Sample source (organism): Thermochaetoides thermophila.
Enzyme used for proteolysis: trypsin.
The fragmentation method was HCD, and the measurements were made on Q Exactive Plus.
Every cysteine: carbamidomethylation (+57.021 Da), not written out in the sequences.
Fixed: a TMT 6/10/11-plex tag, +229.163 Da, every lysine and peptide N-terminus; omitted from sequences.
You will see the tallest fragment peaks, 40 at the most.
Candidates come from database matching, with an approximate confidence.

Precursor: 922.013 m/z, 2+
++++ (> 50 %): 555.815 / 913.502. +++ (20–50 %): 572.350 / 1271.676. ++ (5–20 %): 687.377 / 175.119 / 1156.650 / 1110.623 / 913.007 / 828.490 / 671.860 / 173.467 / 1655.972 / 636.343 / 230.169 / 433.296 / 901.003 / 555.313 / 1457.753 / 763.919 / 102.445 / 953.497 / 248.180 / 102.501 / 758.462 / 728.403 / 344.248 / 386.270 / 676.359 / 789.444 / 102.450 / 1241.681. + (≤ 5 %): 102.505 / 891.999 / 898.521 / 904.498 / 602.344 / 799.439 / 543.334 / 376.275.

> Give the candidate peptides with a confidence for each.
- RSELVNIDDAIAAAR (prob. 0.99)

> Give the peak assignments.
175.119 y(1), 572.350 y(6), 687.377 y(7), 1241.681 y(12), 1457.753 y(14), 386.270 b(1), 602.344 b(3), 1156.650 b(8), 1271.676 b(9), 636.343 b(9)^2, 671.860 b(10)^2, 728.403 b(11)^2, 763.919 b(12)^2, 799.439 b(13)^2, 913.007 precursor-H2O^2, 913.502 precursor-NH3^2, 230.169 intact tag

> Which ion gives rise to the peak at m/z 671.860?
The peak at m/z 671.860 is assigned to b(10)^2, which represents the first 10 residues (RSELVNIDDA), charge 2+.

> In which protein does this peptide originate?
Glucanase (CTHT_0042000, G0SAE6, Chaetomium thermophilum), residues 86 to 100.